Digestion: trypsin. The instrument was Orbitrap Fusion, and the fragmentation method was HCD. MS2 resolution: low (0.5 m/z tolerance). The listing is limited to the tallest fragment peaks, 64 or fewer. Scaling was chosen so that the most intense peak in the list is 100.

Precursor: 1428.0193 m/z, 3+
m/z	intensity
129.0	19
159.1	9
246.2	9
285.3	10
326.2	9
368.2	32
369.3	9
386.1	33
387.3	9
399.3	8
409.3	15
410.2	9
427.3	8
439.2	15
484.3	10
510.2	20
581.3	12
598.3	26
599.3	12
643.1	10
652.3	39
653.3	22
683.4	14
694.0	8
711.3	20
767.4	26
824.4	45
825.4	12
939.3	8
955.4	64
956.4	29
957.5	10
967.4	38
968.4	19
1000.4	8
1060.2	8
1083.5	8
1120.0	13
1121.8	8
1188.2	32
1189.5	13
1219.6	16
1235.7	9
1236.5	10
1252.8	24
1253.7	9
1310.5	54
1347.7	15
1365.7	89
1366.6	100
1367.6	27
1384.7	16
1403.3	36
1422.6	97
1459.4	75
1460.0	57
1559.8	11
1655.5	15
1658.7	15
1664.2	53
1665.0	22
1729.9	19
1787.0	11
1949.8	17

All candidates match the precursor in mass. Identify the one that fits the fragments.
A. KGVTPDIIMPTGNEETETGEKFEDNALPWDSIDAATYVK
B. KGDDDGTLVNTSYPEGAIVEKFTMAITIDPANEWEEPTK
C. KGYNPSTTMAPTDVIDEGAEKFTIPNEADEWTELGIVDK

(A)
Matched fragment ions of the b and y series: 27 for A, 5 for B and 6 for C.

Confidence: 99%
Interpreted peaks: 1366.6 is y37+++, 1365.7 is y12, 1459.4 is b27++, 955.4 is b9, 1310.5 is b24++, 1664.2 is y30++, 824.4 is b8, 652.3 is y6, 967.4 is y9, 386.1 is b4, 368.2 is b4-H2O, 1188.2 is b22++, 956.4 is b9 M+1, 598.3 is b6, 767.4 is y7, 1252.8 is b23++, 510.2 is y4, 711.3 is b7, 1729.9 is y31++, 129.0 is y1-H2O, 968.4 is y9 M+1, 1658.7 is b30++, 1347.7 is y12-H2O, 409.3 is y3, 683.4 is y12++ or a7, 599.3 is b6 M+1, 825.4 is b8 M+1, 581.3 is y5, 484.3 is y9++, 387.3 is b4 M+1, 1235.7 is y22++, 246.2 is y2, 159.1 is imm. W, 369.3 is b4-H2O M+1, 1083.5 is y19-NH3++ or y19-H2O++